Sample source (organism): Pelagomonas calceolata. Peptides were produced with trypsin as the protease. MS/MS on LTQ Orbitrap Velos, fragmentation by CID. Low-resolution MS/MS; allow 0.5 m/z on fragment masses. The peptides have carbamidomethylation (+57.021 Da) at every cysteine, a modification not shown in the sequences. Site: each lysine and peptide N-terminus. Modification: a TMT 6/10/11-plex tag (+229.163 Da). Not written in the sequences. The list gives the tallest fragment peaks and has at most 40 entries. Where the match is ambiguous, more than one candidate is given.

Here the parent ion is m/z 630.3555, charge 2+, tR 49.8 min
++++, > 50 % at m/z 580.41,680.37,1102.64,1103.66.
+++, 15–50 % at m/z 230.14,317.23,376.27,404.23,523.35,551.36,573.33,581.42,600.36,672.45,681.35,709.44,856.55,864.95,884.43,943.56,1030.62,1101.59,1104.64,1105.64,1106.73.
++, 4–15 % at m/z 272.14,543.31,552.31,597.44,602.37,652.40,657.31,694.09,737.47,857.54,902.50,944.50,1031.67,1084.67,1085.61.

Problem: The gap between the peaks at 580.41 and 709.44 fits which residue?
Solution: The interval measures 129.03 and matches glutamate (E), residue mass 129.04.

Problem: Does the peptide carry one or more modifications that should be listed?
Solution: No, nothing to report.

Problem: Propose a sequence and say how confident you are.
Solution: SSFEGFK
Confidence: 99%

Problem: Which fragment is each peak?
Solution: {"b1": 317.23, "y1 or a2": 376.27, "b2": 404.23, "y2 or a3": 523.35, "b3": 551.36, "y3": 580.41, "y3 isotope": 581.42, "a4": 652.40, "b4": 680.37, "b4 isotope": 681.35, "y4": 709.44, "b5": 737.47, "y5": 856.55, "y5 isotope": 857.54, "b6": 884.43, "y6": 943.56, "y6 isotope": 944.50}

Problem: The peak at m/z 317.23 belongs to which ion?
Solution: m/z 317.23 is due to b1, that is, the first residue (S), charge 1+.

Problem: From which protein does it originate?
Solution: PCI domain-containing protein (PCAL00307_LOCUS16173, A0A6S8WNT1), residues 305 to 311.